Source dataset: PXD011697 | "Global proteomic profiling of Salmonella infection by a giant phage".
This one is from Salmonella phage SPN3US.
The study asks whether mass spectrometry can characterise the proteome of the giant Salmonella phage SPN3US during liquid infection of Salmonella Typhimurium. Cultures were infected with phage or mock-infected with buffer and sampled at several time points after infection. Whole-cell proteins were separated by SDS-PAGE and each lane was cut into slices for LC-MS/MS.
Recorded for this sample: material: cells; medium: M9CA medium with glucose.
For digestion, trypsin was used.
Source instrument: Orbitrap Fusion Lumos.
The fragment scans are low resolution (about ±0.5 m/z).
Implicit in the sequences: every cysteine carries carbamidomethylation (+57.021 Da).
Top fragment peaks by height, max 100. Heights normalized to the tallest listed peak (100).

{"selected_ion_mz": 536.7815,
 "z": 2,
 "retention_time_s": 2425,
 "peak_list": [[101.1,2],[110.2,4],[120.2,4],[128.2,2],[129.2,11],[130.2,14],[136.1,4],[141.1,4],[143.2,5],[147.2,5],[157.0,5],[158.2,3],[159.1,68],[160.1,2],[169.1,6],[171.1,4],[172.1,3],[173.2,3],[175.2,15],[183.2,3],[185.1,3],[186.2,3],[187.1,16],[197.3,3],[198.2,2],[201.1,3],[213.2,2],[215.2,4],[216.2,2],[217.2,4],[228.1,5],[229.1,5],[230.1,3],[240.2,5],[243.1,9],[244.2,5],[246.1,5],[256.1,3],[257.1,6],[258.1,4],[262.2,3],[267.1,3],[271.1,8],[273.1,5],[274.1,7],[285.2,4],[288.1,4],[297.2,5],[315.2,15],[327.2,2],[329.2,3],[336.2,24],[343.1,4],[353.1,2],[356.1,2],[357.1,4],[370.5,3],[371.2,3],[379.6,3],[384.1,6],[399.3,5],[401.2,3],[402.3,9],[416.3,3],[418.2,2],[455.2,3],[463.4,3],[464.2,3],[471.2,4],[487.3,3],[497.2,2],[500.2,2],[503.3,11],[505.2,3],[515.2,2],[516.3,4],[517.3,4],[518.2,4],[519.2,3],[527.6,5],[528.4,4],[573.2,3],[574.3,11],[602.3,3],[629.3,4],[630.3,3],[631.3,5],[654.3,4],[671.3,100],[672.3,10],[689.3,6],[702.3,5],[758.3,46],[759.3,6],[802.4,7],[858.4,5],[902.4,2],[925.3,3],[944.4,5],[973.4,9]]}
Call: GAWSPASQIR
Posterior probability: 99%
Next best: -
Formula: C47H73N15O14; Calculated monoisotopic mass: 1071.5461 Da; Error: +2.1 ppm; Bonds covered: 8 of 9; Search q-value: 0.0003; Observed mass: 1071.548 Da; Stretches of unproven order: G1-A2
Identified fragments: 101.1 a2, 129.2 b2, 159.1 W immonium, 175.2 y1, 271.1 y2-NH3, 288.1 y2, 297.2 b3-H2O, 315.2 b3, 336.2 y6++, 384.1 b4-H2O, 402.3 b4, 416.3 y3, 503.3 y4, 574.3 y5, 671.3 y6, 672.3 y6 iso1, 758.3 y7, 759.3 y7 iso1